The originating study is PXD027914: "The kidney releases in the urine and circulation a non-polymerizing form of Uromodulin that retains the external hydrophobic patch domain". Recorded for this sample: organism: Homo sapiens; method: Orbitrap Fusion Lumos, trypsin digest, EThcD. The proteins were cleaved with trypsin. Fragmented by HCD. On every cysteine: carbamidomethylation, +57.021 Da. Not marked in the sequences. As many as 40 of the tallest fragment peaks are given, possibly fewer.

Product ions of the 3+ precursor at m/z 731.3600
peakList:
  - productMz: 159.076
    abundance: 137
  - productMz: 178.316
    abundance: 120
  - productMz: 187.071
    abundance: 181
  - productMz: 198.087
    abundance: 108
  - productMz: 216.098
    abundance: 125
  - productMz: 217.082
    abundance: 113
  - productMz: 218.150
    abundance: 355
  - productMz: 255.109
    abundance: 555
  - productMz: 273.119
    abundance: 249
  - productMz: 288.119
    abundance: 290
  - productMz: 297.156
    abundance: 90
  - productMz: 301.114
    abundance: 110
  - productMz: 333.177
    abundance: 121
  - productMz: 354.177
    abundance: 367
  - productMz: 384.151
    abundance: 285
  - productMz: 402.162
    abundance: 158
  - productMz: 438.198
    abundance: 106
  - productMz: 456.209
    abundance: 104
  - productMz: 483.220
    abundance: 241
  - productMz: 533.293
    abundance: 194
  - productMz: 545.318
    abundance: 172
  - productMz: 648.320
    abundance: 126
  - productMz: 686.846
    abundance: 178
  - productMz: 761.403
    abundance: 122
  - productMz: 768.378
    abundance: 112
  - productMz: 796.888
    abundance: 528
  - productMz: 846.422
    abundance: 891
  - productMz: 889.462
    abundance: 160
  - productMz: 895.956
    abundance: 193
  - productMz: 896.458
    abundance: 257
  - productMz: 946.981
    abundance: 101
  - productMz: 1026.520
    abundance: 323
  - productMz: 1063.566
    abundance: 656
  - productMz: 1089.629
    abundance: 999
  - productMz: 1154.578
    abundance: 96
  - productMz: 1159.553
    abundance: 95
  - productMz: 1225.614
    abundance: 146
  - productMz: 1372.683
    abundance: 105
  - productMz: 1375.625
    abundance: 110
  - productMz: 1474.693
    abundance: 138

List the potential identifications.
GENTVVGYFAQHQLDSLDAK
Reliability: 99%

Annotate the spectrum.
  218.150 y_2
  333.177 y_3
  533.293 y_5
  648.320 y_6
  761.403 y_7
  889.462 y_8
  1026.520 y_9
  1154.578 y_10
  1225.614 y_11
  1372.683 y_12
  686.846 y_12++
  768.378 y_13++
  796.888 y_14++
  846.422 y_15++
  895.956 y_16++
  187.071 b_2
  301.114 b_3
  402.162 b_4
  384.151 b_4-H2O
  483.220 b_5-H2O
  159.076 a_2
  273.119 a_3
  198.087 int(NT-H2O)
  216.098 int(NT)
  896.458 y_16++ isotope